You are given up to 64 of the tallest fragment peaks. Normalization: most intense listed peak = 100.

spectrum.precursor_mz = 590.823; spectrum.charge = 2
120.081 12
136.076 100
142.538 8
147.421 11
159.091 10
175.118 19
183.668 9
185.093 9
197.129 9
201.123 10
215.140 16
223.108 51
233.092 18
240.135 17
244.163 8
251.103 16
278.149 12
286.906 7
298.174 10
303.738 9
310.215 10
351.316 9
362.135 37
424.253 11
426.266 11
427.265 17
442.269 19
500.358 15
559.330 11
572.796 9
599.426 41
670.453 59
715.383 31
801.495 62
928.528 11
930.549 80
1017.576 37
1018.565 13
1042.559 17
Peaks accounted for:
136.076 → imm Y
930.549 → y8
801.495 → y7
670.453 → y6
223.108 → a2
599.426 → y5
1017.576 → y9
362.135 → b3-H2O
175.118 → y1
233.092 → b2-H2O
251.103 → b2
500.358 → y4
Best hit: YSEMAVVLLR (secure)
Matched intensity: 62% | Backbone bonds with an ion: 7 of 9 | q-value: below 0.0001 | Protein's organism: Trichoplusia ni | Neutral mass: 1179.631 Da | Stretches of unproven order: V7-L9

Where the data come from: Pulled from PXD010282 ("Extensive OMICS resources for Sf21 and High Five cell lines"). Species in the dataset: Spodoptera frugiperda and Trichoplusia ni. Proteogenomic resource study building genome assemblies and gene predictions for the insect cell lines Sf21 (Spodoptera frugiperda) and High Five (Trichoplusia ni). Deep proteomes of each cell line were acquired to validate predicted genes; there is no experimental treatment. Sample details: strain: High Five; material: cells; extract: tryptic peptides, high pH reversed-phase prefractionated; method: MaxQuant Andromeda peak list, HCD FTMS. The digesting enzyme was trypsin. Fragment m/z values are singly charged equivalents where a charge could be assigned, and as recorded otherwise.